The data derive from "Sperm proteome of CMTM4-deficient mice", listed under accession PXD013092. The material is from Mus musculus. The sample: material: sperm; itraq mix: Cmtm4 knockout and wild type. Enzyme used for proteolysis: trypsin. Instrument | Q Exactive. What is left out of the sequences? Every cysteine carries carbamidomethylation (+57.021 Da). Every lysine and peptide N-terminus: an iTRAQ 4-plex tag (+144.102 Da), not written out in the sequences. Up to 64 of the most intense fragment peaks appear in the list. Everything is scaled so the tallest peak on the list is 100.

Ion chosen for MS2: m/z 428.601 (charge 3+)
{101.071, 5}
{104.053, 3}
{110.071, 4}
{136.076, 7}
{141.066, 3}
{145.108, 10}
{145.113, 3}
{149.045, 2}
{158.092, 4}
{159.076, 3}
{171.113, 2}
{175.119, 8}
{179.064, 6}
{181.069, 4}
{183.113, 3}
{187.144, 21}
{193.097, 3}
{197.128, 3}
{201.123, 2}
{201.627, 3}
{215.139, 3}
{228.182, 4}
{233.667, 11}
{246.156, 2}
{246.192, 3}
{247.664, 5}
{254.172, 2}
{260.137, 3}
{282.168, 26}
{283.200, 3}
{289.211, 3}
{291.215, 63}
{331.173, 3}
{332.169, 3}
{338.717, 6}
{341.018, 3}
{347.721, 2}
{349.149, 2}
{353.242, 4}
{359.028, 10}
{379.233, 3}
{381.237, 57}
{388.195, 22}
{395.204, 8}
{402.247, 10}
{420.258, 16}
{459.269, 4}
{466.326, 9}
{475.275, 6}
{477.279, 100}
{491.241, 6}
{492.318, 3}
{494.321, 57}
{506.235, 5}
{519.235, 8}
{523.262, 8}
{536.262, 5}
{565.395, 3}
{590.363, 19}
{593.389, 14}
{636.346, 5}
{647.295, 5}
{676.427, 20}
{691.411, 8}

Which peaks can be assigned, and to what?
291.215 [y1], 420.258 [y2], 477.279 [y3], 590.363 [y4], 691.411 [y5], 282.168 [b1], 381.237 [b2], 494.321 [b3], 247.664 [b3++], 593.389 [b4], 347.721 [b5++], 402.247 [y2-H2O], 201.627 [y2-H2O++], 459.269 [y3-H2O], 676.427 [b5-H2O], 338.717 [b5-H2O++], 254.172 [a1], 353.242 [a2], 466.326 [a3], 565.395 [a4], 171.113 [int. LG], 183.113 [int. VT-H2O], 187.144 [int. TL-CO], 197.128 [int. TL-H2O], 201.123 [int. VT], 215.139 [int. TL], 110.071 [H immonium], 145.108 [intact tag]

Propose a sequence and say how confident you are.
HVLVTLGEK
Estimated confidence: 99%

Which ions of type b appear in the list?
b1, b2, b3, b4 and b5.

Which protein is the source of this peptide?
Myosin light polypeptide 6 (Myl6, Q60605), residues 111 to 119.

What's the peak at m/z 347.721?
The ion observed at m/z 347.721 is b5++. It represents the first 5 residues (HVLVT), charge 2+.